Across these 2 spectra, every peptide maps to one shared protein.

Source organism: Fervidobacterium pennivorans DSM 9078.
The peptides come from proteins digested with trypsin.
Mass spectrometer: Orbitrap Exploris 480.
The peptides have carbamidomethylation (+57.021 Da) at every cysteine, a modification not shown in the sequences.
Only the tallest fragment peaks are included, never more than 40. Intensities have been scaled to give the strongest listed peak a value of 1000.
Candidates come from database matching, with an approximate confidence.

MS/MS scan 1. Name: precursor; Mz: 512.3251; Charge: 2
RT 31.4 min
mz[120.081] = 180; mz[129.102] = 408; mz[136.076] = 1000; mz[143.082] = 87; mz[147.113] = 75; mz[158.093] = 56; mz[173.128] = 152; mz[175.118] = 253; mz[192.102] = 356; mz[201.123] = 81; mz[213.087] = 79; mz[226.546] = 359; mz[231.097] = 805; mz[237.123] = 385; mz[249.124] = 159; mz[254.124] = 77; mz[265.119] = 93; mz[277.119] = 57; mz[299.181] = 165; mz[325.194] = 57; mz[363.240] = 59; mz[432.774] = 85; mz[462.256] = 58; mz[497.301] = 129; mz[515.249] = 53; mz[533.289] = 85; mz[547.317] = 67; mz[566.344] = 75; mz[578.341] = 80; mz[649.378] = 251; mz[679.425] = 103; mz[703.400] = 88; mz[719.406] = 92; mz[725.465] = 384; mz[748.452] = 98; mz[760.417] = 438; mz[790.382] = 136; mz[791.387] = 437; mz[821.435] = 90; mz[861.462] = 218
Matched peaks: 175.118: y1 +R | 725.465: y7 | 363.240: y7^2+ | 143.082: b2 +AA | 299.181: b3 +R | 566.344: b6 +PGI | 679.425: b7 +L | 158.093: y1-NH3 | 432.774: y8-NH3^2+
Interpretation: AARPGILIGR
Confidence in the match: 99%

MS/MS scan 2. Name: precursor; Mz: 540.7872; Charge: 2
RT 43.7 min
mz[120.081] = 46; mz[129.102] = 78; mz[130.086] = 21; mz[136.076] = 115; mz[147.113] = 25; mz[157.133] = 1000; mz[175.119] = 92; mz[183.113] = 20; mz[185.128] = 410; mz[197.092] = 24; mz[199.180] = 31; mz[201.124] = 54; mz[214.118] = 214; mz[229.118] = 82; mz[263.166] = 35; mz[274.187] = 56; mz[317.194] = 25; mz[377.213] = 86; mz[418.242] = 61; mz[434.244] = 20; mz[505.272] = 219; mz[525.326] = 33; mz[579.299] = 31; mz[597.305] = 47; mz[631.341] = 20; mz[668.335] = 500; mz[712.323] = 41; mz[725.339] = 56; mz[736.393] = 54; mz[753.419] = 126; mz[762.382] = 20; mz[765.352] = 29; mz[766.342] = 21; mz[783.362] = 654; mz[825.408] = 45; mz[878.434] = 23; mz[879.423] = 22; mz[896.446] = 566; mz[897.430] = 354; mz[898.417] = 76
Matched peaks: 317.194: y3 +ARA | 418.242: y4 +T | 505.272: y5 +S | 668.335: y6 +Y | 783.362: y7 +D | 896.446: y8 +I | 185.128: b2 +AI | 765.352: y7-H2O | 766.342: y7-NH3 | 878.434: y8-H2O | 879.423: y8-NH3 | 157.133: a2 | 201.124: int ID-CO | 229.118: int ID | 136.076: imm(Y)
Interpretation: AIIDYSTARA
Confidence in the match: 99%

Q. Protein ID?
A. Small ribosomal subunit protein uS3 (rpsC, H9UD91).

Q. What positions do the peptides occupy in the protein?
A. AARPGILIGR (70-79), AIIDYSTARA (180-189).

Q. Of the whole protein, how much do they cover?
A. The peptides cover 20 of the 209 residues, i.e. 10%.